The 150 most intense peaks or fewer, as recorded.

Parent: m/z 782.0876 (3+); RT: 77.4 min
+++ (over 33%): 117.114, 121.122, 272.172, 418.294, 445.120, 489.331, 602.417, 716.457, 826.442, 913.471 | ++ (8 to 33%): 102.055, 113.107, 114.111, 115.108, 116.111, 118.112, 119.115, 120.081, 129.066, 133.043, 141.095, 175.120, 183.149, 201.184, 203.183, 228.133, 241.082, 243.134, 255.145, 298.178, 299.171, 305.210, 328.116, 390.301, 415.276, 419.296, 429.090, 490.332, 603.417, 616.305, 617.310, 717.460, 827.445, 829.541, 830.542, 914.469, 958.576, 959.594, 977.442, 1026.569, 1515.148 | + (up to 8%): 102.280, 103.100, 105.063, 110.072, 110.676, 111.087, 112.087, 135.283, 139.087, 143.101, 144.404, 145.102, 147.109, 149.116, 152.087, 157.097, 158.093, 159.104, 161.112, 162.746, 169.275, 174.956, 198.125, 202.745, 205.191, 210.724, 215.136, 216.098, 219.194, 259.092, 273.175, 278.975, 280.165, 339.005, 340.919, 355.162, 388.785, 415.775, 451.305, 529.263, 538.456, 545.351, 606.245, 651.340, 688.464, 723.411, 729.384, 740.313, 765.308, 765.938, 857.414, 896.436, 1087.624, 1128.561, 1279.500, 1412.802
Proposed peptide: (+304.21)-IALNLEEC(+57.02)ALSPISQEPR
Match probability: 99%
Modified residues: an iTRAQ 8-plex tag on the N-terminus and carbamidomethylation on C8
Chemical formula: C94[13C]7H170N27[15N]O33S
Error: -0.1 ppm
Explained intensity: 70%
Residues the ladder does not order: C8-A9, Q15-E16
Identified fragments: [(175.120, "y1+"), (272.172, "y2+"), (529.263, "y4+"), (616.305, "y5+"), (729.384, "y6+"), (826.442, "y7+"), (913.471, "y8+"), (1026.569, "y9+"), (418.294, "b1+"), (489.331, "b2+"), (602.417, "b3+"), (716.457, "b4+"), (829.541, "b5+"), (958.576, "b6+"), (1087.624, "b7+"), (158.093, "y1-NH3+"), (255.145, "y2-NH3+"), (896.436, "y8-NH3+"), (390.301, "a1+"), (688.464, "a4+"), (215.136, "int(LE-CO)"), (216.098, "int(SQ)"), (228.133, "int(LN)"), (241.082, "int(EE-H2O)"), (243.134, "int(LE)"), (259.092, "int(EE)"), (280.165, "int(LSP-H2O)"), (298.178, "int(LSP)"), (299.171, "int(ALN)"), (355.162, "int(QEP)"), (102.055, "imm. E"), (112.087, "imm. R-NH3"), (133.043, "imm. C(cam)"), (305.210, "intact tag"), (113.107, "reporter"), (114.111, "reporter"), (115.108, "reporter"), (116.111, "reporter"), (117.114, "reporter"), (118.112, "reporter"), (119.115, "reporter"), (121.122, "reporter"), (273.175, "y2+ 13C"), (419.296, "b1+ 13C"), (490.332, "b2+ 13C"), (603.417, "b3+ 13C"), (617.310, "y5+ 13C"), (717.460, "b4+ 13C"), (827.445, "y7+ 13C"), (830.542, "b5+ 13C"), (914.469, "y8+ 13C"), (959.594, "b6+ 13C")]

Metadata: Sample organism: Rattus rattus. Experimental condition: material: INS-1E insulinoma cells; strain: INS-1E. The peptides result from digestion with trypsin. Instrument used: LTQ Orbitrap Velos. Fragmentation used: HCD.